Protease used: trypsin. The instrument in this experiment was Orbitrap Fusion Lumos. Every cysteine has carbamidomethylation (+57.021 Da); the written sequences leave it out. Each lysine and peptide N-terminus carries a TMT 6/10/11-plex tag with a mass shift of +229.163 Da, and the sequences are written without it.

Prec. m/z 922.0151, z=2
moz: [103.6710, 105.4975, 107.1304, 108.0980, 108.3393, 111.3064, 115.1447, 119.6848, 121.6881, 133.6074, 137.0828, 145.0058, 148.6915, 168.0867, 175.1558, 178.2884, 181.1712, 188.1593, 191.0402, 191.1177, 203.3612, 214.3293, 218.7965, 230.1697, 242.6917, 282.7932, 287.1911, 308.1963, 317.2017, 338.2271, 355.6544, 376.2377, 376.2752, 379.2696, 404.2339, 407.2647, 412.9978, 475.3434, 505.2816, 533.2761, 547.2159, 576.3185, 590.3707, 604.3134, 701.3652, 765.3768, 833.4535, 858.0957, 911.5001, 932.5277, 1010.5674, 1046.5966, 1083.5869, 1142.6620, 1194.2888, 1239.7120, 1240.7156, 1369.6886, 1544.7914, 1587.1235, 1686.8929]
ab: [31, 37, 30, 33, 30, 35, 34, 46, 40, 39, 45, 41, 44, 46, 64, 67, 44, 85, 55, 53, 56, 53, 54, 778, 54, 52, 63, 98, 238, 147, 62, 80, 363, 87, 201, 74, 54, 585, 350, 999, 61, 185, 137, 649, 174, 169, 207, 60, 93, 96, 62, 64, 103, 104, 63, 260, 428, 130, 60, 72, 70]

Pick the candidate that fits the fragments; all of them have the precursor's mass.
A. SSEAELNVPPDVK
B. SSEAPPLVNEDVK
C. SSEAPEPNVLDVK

Answer: B
The number of matched b and y ions is 8 for A, 14 for B and 10 for C.

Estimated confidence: high
Fragment assignments: 533.2761 -> b3 | 230.1697 -> intact tag | 604.3134 -> b4 | 475.3434 -> y2 | 376.2752 -> y1 | 505.2816 -> a3 | 1239.7120 -> y9 | 317.2017 -> b1 | 833.4535 -> y5 | 404.2339 -> b2 | 576.3185 -> a4 | 701.3652 -> b5 | 590.3707 -> y3 | 1142.6620 -> y8 | 308.1963 -> int PPL | 932.5277 -> y6 | 911.5001 -> b7 | 376.2377 -> a2 | 407.2647 -> int PPLV | 1010.5674 -> b8